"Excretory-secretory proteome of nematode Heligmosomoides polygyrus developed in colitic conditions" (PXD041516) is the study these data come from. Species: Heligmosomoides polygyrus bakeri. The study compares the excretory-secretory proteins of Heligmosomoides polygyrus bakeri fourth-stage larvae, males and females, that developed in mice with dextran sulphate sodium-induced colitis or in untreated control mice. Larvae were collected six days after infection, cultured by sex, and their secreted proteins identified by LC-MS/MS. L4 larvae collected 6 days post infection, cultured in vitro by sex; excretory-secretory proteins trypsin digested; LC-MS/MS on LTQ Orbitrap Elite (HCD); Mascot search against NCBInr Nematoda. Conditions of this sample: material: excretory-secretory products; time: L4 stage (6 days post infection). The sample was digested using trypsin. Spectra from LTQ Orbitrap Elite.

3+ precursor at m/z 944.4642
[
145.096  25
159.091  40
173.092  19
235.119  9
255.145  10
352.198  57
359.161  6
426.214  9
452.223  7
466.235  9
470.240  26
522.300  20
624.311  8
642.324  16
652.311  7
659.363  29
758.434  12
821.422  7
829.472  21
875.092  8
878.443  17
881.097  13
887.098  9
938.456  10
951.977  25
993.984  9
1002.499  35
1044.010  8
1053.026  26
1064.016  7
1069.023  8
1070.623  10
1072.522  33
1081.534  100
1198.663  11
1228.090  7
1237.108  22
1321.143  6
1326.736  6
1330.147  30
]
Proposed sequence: TAWDT[Dehydrated]LGTTFNDEAQQQLAVHGLPHV
Assignment confidence: 0.55
Next best: TAWD[Dehydrated]TLGTTFNDEAQQQLAVHGLPHV (0.30)
Positional isomers that this scan does not fully resolve.
Taxon: Heligmosomoides polygyrus
Assignments under the best match:
y2 255.145
y3 352.198
y5 522.300
y6 659.363
y7 758.434
y8 829.472
y11 1198.663
y12 1326.736
y15^2 821.422
y16^2 878.443
y17^2 951.977
y18^2 1002.499
y19^2 1053.026
y20^2 1081.534
y23^2 1237.108
y24^2 1330.147
y24^3 887.098
b2 173.092
y18-NH3^2 993.984
y19-H2O^2 1044.010
y20-H2O^2 1072.522
y24-H2O^2 1321.143
b6-H2O 652.311
a2 145.096
precursor-H2O^3 938.456
internal PH 235.119
immonium W 159.091